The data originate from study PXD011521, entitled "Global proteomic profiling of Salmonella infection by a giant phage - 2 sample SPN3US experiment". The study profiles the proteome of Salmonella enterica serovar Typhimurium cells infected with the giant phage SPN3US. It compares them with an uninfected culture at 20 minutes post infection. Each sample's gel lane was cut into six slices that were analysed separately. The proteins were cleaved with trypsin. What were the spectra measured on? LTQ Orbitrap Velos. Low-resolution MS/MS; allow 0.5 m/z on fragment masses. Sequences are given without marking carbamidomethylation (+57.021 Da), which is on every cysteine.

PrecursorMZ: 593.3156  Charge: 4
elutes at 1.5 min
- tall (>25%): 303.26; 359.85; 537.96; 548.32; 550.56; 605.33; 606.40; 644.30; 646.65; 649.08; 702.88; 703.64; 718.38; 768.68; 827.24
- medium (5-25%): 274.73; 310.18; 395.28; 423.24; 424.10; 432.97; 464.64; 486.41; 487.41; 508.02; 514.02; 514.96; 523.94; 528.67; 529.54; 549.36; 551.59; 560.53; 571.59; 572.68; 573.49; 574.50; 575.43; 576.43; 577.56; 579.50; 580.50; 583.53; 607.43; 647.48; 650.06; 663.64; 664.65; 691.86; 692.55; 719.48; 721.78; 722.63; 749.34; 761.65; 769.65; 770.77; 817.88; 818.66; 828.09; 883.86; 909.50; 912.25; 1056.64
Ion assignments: b3-H2O at 310.18, y6 2+ at 359.85, b4-H2O at 423.24, b9 2+ at 537.96, y4 at 548.32, y4 isotope at 549.36, y5 at 605.33, y5 isotope at 606.40, y17 3+ at 644.30, y12 2+ at 649.08, y6 at 718.38, y6 isotope at 719.48, b15 2+ at 827.24, b16 2+ at 883.86, b8-H2O at 909.50, b17 2+ at 912.25, b9-H2O at 1056.64
Peptide call: EVVLPFNKFPGVDPLLGPEM(+15.99)R
Conf.: 99%
Mods: oxidation on M20
Elemental formula: C110H172N26O30S
Theoretical neutral mass: 2369.2453 Da
Bonds covered: 5 of 20
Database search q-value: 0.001
Measured neutral mass: 2369.233 Da
Stretches of unproven order: E1-L4, P5-F9, P10-L15, P18-R21